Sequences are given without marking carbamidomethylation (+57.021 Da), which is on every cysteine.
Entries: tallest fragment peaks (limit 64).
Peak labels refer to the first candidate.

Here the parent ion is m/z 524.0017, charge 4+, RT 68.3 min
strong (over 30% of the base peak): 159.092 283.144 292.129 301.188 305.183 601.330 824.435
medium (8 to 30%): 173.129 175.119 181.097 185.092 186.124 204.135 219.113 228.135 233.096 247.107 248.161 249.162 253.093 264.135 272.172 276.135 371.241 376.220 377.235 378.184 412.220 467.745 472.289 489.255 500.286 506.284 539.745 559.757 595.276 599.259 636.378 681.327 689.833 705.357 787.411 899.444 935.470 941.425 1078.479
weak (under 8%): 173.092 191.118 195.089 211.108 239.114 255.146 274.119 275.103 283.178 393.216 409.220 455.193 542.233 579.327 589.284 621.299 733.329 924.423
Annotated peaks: y2 = 204.135, y3 = 301.188, y7 = 705.357, y9 = 899.444, y12^2+ = 621.299, y13^2+ = 689.833, y2-H2O = 186.124, y3-H2O = 283.178, y4-H2O = 412.220, a2 = 283.144, int GAF = 276.135, int YQY = 455.193
Potential peptides:
  FYQYIHDQVGHGAFEPGK (prob. 90%)
Mods: none | Calculated monoisotopic mass: 2091.9803 Da | Explained intensity: 28% | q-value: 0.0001

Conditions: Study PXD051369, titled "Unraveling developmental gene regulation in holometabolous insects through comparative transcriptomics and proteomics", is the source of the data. Species: Bombyx mori. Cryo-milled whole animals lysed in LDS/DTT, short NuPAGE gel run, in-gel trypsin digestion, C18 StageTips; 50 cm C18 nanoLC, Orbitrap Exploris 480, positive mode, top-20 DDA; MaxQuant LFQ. The sample: material: whole animal; time: egg, freshly laid (white); stage: egg. Protein digestion was performed with trypsin. Instrument and fragmentation method: Orbitrap Exploris 480, HCD.